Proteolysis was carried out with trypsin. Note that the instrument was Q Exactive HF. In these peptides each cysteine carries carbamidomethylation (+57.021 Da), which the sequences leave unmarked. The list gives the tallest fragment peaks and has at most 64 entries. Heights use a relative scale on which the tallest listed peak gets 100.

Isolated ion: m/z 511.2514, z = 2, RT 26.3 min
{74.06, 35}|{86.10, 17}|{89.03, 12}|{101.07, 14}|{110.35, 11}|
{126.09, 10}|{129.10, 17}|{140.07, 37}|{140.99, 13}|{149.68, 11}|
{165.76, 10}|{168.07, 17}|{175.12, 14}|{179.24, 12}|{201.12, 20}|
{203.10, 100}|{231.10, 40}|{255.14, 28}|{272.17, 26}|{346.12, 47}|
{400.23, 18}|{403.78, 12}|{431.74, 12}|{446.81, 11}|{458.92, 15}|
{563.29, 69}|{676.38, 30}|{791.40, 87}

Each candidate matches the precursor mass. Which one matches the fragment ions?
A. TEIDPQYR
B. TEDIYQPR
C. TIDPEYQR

B. Ion types: b and y; matched: 4 for A, 8 for B and 1 for C.

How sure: secure, 99%
Ion assignments: {"a_2": 203.10, "y_6": 791.40, "y_4": 563.29, "b_3": 346.12, "b_2": 231.10, "a_1": 74.06, "y_5": 676.38, "y_2-17": 255.14, "y_2": 272.17, "y_3": 400.23, "immonium L/I": 86.10, "y_1": 175.12, "immonium Q": 101.07}